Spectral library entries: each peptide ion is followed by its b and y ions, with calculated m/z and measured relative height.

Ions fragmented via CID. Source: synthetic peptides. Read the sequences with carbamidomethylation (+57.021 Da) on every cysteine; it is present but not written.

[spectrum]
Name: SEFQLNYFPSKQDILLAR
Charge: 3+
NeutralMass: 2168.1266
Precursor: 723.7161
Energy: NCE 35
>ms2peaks
- 217.082		3.4 "b2"
- 246.156		0.7 "y2"
- 293.208		0.3 "y5(2+)"
- 350.721		0.1 "y6(2+)"
- 359.240		2.2 "y3"
- 364.150		3.8 "b3"
- 414.751		0.6 "y7(2+)"
- 472.324		7.8 "y4"
- 478.798		2.3 "y8(2+)"
- 492.209		3.6 "b4"
- 522.314		2.1 "y9(2+)"
- 570.840		29.8 "y10(2+)"
- 585.408		6.4 "y5"
- 605.293		6.6 "b5"
- 644.375		18.7 "y11(2+)"
- 671.327		0.5 "b11(2+)"
- 700.435		6.4 "y6"
- 719.336		0.1 "b6"
- 725.906		0.2 "y12(2+)"
- 735.357		0.8 "b12(2+)"
- 782.928		52.5 "y13(2+)"
- 792.870		1.9 "b13(2+)"
- 828.494		5.2 "y7"
- 839.470		63.5 "y14(2+)"
- 849.412		4.3 "b14(2+)"
- 882.399		5.6 "b7"
- 903.499		39.1 "y15(2+)"
- 905.954		1.9 "b15(2+)"
- 956.589		0.4 "y8"
- 962.496		1.3 "b16(2+)"
- 977.033		100.0 "y16(2+)"
- 998.015		0.7 "b17(2+)"
- 1029.468		6.3 "b8"
- 1041.555		0.4 "y17(2+)"
- 1043.621		0.6 "y9"
- 1126.520		0.3 "b9"
- 1140.674		1.9 "y10"
- 1213.552		0.5 "b10"
- 1287.742		0.3 "y11"
- 1341.647		0.2 "b11"
- 1450.805		0.1 "y12"
- 1469.706		0.1 "b12"
- 1564.848		0.1 "y13"
- 1584.733		0.1 "b13"

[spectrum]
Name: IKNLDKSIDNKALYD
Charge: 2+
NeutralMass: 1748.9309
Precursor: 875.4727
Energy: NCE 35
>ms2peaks
- 297.108		2.2 "y2"
- 356.229		2.4 "b3"
- 400.237		0.5 "b7(2+)"
- 410.192		1.7 "y3"
- 469.313		2.9 "b4"
- 476.243		1.8 "y8(2+)"
- 481.229		1.6 "y4"
- 514.293		0.4 "b9(2+)"
- 571.314		1.1 "b10(2+)"
- 584.340		23.4 "b5"
- 609.324		3.0 "y5"
- 635.362		5.6 "b11(2+)"
- 670.880		14.5 "b12(2+)"
- 712.435		10.0 "b6"
- 723.367		24.0 "y6"
- 727.422		63.0 "b13(2+)"
- 754.883		8.5 "y13(2+)"
- 799.467		7.5 "b7"
- 808.954		100.0 "b14(2+)"
- 838.394		7.0 "y7"
- 912.551		6.8 "b8"
- 951.478		3.1 "y8"
- 1027.578		33.1 "b9"
- 1038.510		9.1 "y9"
- 1141.621		5.3 "b10"
- 1166.605		21.8 "y10"
- 1269.716		6.8 "b11"
- 1281.632		4.2 "y11"
- 1340.753		3.5 "b12"
- 1394.716		1.9 "y12"
- 1453.837		1.5 "b13"
- 1508.759		2.9 "y13"

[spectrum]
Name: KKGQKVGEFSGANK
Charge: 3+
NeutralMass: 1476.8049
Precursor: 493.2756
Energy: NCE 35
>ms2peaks
- 147.113		0.7 "y1"
- 195.111		0.2 "y4(2+)"
- 257.197		2.1 "b2"
- 261.156		1.4 "y2"
- 285.690		1.3 "b5(2+)"
- 312.161		0.2 "y6(2+)"
- 314.219		0.2 "b3"
- 332.193		0.8 "y3"
- 335.224		5.2 "b6(2+)"
- 363.735		1.4 "b7(2+)"
- 376.682		0.3 "y7(2+)"
- 389.214		1.6 "y4"
- 405.193		0.9 "y8(2+)"
- 428.256		5.7 "b8(2+)"
- 442.277		2.5 "b4"
- 454.727		5.2 "y9(2+)"
- 476.246		25.1 "y5"
- 501.790		0.8 "b9(2+)"
- 518.775		2.6 "y10(2+)"
- 545.306		2.9 "b10(2+)"
- 570.372		4.3 "b5"
- 573.817		2.4 "b11(2+)"
- 582.804		1.8 "y11(2+)"
- 609.336		13.9 "b12(2+)"
- 611.315		42.7 "y12(2+)"
- 623.315		8.3 "y6"
- 666.357		23.0 "b13(2+)"
- 669.441		2.2 "b6"
- 675.362		100.0 "y13(2+)"
- 752.357		1.3 "y7"
- 809.379		10.2 "y8"
- 908.447		3.4 "y9"
- 1036.542		0.3 "y10"
- 1089.605		0.2 "b10"
- 1221.622		0.1 "y12"

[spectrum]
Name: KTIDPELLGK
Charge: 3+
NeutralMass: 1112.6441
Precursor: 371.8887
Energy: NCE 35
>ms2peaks
- 147.113		15.9 "y1"
- 159.113		4.3 "y3(2+)"
- 172.121		0.9 "b3(2+)"
- 204.134		30.6 "y2"
- 215.655		24.7 "y4(2+)"
- 229.634		12.5 "b4(2+)"
- 230.150		5.3 "b2"
- 278.160		11.7 "b5(2+)"
- 280.176		13.2 "y5(2+)"
- 317.218		64.5 "y3"
- 328.703		67.2 "y6(2+)"
- 342.682		68.6 "b6(2+)"
- 343.234		43.9 "b3"
- 386.216		6.5 "y7(2+)"
- 399.224		50.3 "b7(2+)"
- 430.302		100.0 "y4"
- 442.758		4.6 "y8(2+)"
- 455.766		60.3 "b8(2+)"
- 458.261		64.1 "b4"
- 484.277		14.7 "b9(2+)"
- 493.282		12.7 "y9(2+)"
- 555.314		9.0 "b5"
- 559.345		6.6 "y5"
- 656.398		5.1 "y6"
- 684.356		35.6 "b6"
- 771.425		0.4 "y7"
- 797.440		8.0 "b7"

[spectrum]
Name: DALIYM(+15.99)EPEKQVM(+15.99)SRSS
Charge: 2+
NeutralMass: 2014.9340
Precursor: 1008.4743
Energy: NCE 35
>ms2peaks
- 300.155		7.8 "b3"
- 349.183		2.3 "y3"
- 413.239		9.6 "b4"
- 436.215		9.3 "y4"
- 534.261		0.5 "y9(2+)"
- 576.303		7.9 "b5"
- 582.788		6.4 "y10(2+)"
- 583.250		13.9 "y5"
- 603.789		0.3 "b10(2+)"
- 647.309		1.3 "y11(2+)"
- 682.319		13.0 "y6"
- 717.353		1.0 "b12(2+)"
- 720.827		5.9 "y12(2+)"
- 723.338		6.0 "b6"
- 790.870		1.9 "b13(2+)"
- 802.358		38.2 "y13(2+)"
- 810.377		22.5 "y7"
- 834.386		5.1 "b14(2+)"
- 852.381		18.1 "b7"
- 858.900		24.7 "y14(2+)"
- 912.437		11.5 "b15(2+)"
- 915.442		22.5 "y15(2+)"
- 938.472		26.0 "y8"
- 949.434		2.7 "b8"
- 950.961		84.8 "y16(2+)"
- 955.953		39.3 "b16(2+)"
- 1067.515		4.3 "y9"
- 1078.476		5.1 "b9"
- 1164.568		100.0 "y10"
- 1206.571		3.0 "b10"
- 1293.610		33.2 "y11"
- 1334.630		6.0 "b11"
- 1433.698		9.4 "b12"
- 1440.646		14.1 "y12"
- 1580.734		3.1 "b13"
- 1603.709		20.8 "y13"
- 1667.766		0.5 "b14"
- 1716.793		2.0 "y14"
- 1829.877		0.1 "y15"

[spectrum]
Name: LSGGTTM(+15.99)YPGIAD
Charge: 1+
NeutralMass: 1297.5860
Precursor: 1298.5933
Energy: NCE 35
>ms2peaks
- 472.240		14.4 "y5"
- 635.304		21.6 "y6"
- 664.297		2.7 "b7"
- 782.339		7.9 "y7"
- 827.360		52.9 "b8"
- 883.387		4.5 "y8"
- 981.435		8.2 "b10"
- 984.434		0.7 "y9"
- 1041.456		2.1 "y10"
- 1094.519		100.0 "b11"
- 1098.477		19.4 "y11"
- 1165.556		81.9 "b12"
- 1185.509		4.3 "y12"

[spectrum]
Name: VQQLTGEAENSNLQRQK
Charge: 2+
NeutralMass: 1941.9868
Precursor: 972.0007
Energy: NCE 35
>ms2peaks
- 275.171		0.3 "y2"
- 356.193		15.0 "b3"
- 431.272		19.8 "y3"
- 469.277		7.8 "b4"
- 494.270		1.4 "y8(2+)"
- 559.331		20.5 "y4"
- 570.325		6.4 "b5"
- 594.310		4.9 "y10(2+)"
- 627.346		3.4 "b6"
- 658.831		1.1 "y11(2+)"
- 672.415		17.1 "y5"
- 687.342		5.0 "y12(2+)"
- 737.866		30.2 "y13(2+)"
- 756.389		12.7 "b7"
- 786.458		12.3 "y6"
- 794.408		33.1 "y14(2+)"
- 827.426		13.0 "b8"
- 834.919		8.1 "b15(2+)"
- 858.437		72.0 "y15(2+)"
- 873.490		37.0 "y7"
- 898.948		12.0 "b16(2+)"
- 922.466		14.3 "y16(2+)"
- 956.468		16.0 "b9"
- 987.533		60.2 "y8"
- 1070.511		3.5 "b10"
- 1116.576		47.4 "y9"
- 1157.543		7.8 "b11"
- 1187.613		100.0 "y10"
- 1271.586		2.2 "b12"
- 1316.655		26.7 "y11"
- 1373.677		97.9 "y12"
- 1384.670		9.1 "b13"
- 1474.724		77.3 "y13"
- 1512.729		4.9 "b14"
- 1587.808		23.4 "y14"
- 1668.830		14.8 "b15"
- 1715.867		10.1 "y15"
- 1796.889		3.9 "b16"
- 1843.926		0.1 "y16"